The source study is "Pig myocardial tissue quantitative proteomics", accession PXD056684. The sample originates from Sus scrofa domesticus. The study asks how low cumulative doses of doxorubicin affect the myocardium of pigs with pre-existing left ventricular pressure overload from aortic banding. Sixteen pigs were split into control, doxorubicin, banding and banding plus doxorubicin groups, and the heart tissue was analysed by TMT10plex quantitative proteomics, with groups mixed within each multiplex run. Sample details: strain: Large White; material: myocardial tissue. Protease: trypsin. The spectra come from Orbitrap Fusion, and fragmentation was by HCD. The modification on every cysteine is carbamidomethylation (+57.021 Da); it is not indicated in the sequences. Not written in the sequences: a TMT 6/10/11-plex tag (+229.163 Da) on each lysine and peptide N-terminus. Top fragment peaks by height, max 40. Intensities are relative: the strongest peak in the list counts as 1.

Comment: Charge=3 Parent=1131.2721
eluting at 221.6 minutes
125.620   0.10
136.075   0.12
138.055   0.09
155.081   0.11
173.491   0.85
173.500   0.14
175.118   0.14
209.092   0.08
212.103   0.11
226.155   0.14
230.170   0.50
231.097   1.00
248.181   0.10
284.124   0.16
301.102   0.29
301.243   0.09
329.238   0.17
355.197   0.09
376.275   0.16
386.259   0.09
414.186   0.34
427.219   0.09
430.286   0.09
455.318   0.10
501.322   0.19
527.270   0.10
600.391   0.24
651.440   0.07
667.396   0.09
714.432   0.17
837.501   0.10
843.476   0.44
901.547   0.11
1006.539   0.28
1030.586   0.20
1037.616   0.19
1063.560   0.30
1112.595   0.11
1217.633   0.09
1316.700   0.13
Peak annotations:
231.097,y2
329.238,b1
430.286,b2
501.322,b3
600.391,b4
714.432,b5
843.476,b6
1006.539,b7
1063.560,b8
1217.633,b10
1316.700,b11
301.243,a1
155.081,int. GP
212.103,int. GPG
284.124,int. PAD
427.219,int. PLSE
455.318,int. PK
651.440,int. VPKP
837.501,int. PADVPK
136.075,imm. Y
230.170,whole tag
Rank 1: VTAVNEYGPGVPADVPKPVLASDPLSEPD [fairly confident]
Elemental formula: C147[13C]8H245N33[15N]2O49; Explained intensity: 57%; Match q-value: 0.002; Observed mass: 3390.794 Da; Residues whose order the peaks leave open: P9-G10, P12-E27, P28-D29